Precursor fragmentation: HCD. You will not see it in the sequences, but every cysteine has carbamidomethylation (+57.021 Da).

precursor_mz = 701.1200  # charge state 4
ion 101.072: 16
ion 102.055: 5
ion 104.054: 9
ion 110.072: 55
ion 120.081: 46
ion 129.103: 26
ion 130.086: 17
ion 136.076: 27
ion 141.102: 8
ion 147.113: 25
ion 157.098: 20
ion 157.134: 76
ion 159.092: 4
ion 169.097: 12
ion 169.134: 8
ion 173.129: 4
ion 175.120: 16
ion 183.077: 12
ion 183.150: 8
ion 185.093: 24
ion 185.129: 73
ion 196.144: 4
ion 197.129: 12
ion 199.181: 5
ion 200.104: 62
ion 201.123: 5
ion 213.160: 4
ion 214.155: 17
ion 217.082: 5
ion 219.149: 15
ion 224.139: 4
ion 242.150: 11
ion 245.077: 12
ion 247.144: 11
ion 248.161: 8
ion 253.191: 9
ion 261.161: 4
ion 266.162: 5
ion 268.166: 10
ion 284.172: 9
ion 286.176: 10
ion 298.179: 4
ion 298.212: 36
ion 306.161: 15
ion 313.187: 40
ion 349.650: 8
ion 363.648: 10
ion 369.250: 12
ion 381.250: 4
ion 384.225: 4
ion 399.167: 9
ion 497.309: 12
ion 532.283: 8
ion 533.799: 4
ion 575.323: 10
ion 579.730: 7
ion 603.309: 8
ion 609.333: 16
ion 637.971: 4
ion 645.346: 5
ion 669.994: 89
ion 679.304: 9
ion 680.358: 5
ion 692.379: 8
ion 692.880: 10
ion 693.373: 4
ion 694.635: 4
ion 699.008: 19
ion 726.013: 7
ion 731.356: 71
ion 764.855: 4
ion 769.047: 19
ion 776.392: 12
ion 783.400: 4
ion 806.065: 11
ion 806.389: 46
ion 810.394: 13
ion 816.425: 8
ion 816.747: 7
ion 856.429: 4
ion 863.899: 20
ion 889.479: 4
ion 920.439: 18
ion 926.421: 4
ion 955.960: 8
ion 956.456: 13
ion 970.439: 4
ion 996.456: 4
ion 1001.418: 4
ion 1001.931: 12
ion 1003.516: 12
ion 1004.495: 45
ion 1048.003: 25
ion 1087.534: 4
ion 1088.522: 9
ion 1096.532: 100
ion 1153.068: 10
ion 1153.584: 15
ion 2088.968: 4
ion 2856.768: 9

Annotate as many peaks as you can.
101.072 = imm Q | 102.055 = imm E | 104.054 = imm M | 110.072 = imm H | 141.102 = internal PA-CO | 157.098 = internal PS-CO | 157.134 = a2 | 169.097 = internal PA | 175.120 = y1 | 185.093 = internal PS | 185.129 = b2 | 200.104 = internal AQ | 214.155 = internal QL-CO | 242.150 = internal QL | 298.212 = b3 | 306.161 = y2 | 313.187 = internal IAQ | 369.250 = b4 | 497.309 = b5 | 669.994 = y16+++ | 699.008 = y17+++ | 731.356 = y18+++ | 769.047 = y19+++ | 806.389 = y12++ | 863.899 = y13++ | 920.439 = y14++ | 955.960 = y15++ | 956.456 = y15++ iso1 | 1004.495 = y16++ | 1048.003 = y17++ | 1087.534 = y18-H2O++ | 1096.532 = y18++ | 1153.068 = y19++

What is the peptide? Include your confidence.
1. ALIAQLPSPAIDHEQLRQQQEEMR (90%)

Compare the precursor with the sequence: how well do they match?
From the calculated m/z, 701.1145, an error of +7.8 ppm follows.

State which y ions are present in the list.
y1, y2, y12, y13, y14, y15, y16, y17, y18 and y19.